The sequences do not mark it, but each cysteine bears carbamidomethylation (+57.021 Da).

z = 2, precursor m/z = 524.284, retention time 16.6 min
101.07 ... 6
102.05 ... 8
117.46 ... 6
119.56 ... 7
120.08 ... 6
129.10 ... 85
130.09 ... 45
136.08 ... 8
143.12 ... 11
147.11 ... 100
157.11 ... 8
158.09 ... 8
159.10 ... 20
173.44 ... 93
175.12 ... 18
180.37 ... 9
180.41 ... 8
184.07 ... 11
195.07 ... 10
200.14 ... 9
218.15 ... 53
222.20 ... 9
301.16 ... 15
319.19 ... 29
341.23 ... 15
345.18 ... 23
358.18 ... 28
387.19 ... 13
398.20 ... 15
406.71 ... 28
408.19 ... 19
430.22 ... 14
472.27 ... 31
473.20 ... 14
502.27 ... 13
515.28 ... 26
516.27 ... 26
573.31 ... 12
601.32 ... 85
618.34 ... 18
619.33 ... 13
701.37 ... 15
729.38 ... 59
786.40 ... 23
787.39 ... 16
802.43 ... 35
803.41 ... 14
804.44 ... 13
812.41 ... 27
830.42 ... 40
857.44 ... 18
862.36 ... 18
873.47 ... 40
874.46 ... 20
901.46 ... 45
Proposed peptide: RAIMEQTAK, very high
Modifications: none
Formula: C43H78N14O14S
Monoisotopic mass: 1046.5543 Da
Matched intensity: 59%
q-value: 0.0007
Order not shown by the fragments: R1-I3
Annotation: 101.07: imm(Q), 102.05: imm(E), 129.10: y1-H2O, 130.09: y1-NH3, 147.11: y1, 218.15: y2, 301.16: b5^2, 319.19: y3, 341.23: b3, 406.71: b7-H2O^2, 472.27: b4, 515.28: precursor-H2O^2, 573.31: a5, 601.32: b5, 729.38: b6, 802.43: y7-H2O, 803.41: y7-NH3, 812.41: b7-H2O, 830.42: b7, 873.47: y8-H2O, 901.46: b8

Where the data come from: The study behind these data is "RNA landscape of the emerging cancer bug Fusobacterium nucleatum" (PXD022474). The sample material stems from Fusobacterium nucleatum subsp. nucleatum ATCC 23726. Sample details: strain: ATCC 23726. Digest: trypsin. Instrument = Orbitrap Fusion; fragmentation = HCD.